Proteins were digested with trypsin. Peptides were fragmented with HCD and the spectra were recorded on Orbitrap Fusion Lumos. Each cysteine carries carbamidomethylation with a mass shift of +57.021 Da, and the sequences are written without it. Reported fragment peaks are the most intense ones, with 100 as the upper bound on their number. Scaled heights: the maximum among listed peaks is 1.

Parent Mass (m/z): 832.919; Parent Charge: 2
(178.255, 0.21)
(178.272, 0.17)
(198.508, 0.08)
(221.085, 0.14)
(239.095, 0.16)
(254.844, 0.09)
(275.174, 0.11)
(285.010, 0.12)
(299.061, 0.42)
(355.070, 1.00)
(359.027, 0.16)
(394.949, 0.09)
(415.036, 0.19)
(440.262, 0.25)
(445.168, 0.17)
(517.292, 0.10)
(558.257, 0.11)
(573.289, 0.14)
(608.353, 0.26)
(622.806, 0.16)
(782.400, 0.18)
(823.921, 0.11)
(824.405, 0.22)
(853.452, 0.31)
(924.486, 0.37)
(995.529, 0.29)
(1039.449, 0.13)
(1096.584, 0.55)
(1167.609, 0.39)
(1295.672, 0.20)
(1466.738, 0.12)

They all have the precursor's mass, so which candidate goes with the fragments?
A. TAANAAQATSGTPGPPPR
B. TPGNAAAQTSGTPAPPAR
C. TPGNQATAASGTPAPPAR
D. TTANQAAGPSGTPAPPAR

Answer: C
For the b and y ions, the match counts are 1 for A, 6 for B, 10 for C and 4 for D.

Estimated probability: 99%
Matched peaks:
* 1096.584 = y12
* 1167.609 = y13
* 924.486 = y10
* 853.452 = y9
* 995.529 = y11
* 608.353 = y6
* 440.262 = y4
* 824.405 = precursor-NH3^2
* 1295.672 = y14
* 782.400 = y17^2
* 1466.738 = y16
* 823.921 = precursor-H2O^2